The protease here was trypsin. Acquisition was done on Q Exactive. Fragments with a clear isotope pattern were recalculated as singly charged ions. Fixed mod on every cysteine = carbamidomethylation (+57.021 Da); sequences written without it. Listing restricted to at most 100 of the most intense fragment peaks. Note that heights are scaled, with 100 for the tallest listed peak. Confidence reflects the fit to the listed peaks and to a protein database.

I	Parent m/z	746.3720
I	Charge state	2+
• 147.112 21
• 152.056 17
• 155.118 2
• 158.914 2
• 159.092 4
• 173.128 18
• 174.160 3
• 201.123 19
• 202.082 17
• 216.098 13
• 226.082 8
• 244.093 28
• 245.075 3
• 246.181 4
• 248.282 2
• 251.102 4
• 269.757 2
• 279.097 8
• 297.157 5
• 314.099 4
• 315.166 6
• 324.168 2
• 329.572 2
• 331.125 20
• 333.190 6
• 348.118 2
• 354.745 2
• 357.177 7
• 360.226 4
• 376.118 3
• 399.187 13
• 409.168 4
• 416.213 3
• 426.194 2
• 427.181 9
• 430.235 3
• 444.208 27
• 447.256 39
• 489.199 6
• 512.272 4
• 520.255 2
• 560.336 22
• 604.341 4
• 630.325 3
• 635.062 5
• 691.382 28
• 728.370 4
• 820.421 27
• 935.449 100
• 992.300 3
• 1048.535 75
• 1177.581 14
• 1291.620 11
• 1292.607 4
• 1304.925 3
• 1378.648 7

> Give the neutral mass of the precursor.
It is 1490.729 Da, since (m/z − 1.00728) × 2 gives that value.

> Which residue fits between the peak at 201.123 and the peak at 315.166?
Delta = 114.043; match: asparagine (N) (residue mass 114.043).

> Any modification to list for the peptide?
The answer is no.

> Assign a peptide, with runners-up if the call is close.
LSNELDEMISNVK
Assignment confidence: 99%
Other possibilities: none

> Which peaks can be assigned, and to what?
147.11: y1 | 173.13: a2 | 201.12: b2 | 202.08: int(SN) | 216.10: int(NE-CO) | 226.08: int(NE-H2O) | 244.09: int(NE) | 245.08: int(DE) | 246.18: y2 | 297.16: b3-H2O | 315.17: b3 | 331.13: int(SNE) | 357.18: int(NEL) | 360.23: y3 | 376.12: int(DEM) | 416.21: a4 | 426.19: b4-H2O | 427.18: b4-NH3 | 444.21: b4 | 447.26: y4 | 489.20: int(LDEM) | 560.34: y5 | 691.38: y6 | 820.42: y7 | 935.45: y8 | 1048.54: y9 | 1177.58: y10 | 1291.62: y11 | 1378.65: y12

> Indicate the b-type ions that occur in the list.
b2, b3 and b4.

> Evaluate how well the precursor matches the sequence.
Error +0.5 ppm vs. calculated m/z 746.3716.

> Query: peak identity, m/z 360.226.
m/z 360.226 is y3: the last 3 residues (NVK), charge 1+.

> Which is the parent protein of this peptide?
MICOS complex subunit MIC60-2 (immt-2, Q9XXN2), residues 256 to 268.